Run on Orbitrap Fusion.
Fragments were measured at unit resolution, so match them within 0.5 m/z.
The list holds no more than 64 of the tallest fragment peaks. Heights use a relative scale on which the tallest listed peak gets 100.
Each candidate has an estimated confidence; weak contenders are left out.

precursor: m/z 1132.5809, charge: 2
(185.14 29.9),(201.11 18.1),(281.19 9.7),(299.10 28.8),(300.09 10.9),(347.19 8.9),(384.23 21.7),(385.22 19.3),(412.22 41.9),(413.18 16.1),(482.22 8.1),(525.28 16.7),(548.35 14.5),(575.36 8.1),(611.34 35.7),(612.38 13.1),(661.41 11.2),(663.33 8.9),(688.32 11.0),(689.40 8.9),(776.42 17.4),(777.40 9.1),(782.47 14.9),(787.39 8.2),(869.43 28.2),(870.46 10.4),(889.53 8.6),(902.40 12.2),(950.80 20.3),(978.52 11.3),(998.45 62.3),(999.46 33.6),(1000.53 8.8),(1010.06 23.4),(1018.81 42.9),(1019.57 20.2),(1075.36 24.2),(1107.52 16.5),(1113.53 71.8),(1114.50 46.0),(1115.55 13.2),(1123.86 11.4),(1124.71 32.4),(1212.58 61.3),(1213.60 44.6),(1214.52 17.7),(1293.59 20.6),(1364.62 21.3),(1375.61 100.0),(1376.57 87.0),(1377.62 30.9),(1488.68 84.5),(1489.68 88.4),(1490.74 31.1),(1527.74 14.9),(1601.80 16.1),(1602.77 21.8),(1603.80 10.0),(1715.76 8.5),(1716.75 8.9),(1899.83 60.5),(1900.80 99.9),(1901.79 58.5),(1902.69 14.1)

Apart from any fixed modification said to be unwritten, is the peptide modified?
Yes, it has a heavy SILAC label on K3 and a heavy SILAC label on R20.

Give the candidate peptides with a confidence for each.
DLK(+8.01)PSNILYVDESGNPESIR(+10.01)
How sure: confident, 99%
Alternative assignments: none

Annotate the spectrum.
y1 185.14
a2 201.11
y2-NH3 281.19
b3-H2O 347.19
y3 385.22
y10-H2O^2 548.35
y5 611.34
y5 13C 612.38
b6 663.33
y12^2 688.32
b7 776.42
b7 13C 777.40
y7 782.47
y8 869.43
y8 13C 870.46
b8 889.53
y16^2 902.40
y17^2 950.80
y9 998.45
y9 13C 999.46
y18^2 1018.81
y19^2 1075.36
y10 1113.53
y10 13C 1114.50
prec-H2O^2 1123.86
y11 1212.58
y11 13C 1213.60
y12 1375.61
y12 13C 1376.57
y13 1488.68
y13 13C 1489.68
y14 1601.80
y15 1715.76
y15 13C 1716.75
y17 1899.83

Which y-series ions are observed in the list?
y1, y3, y5, y7, y8, y9, y10, y11, y12, y13, y14, y15, y16, y17, y18 and y19.

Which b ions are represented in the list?
b6, b7 and b8.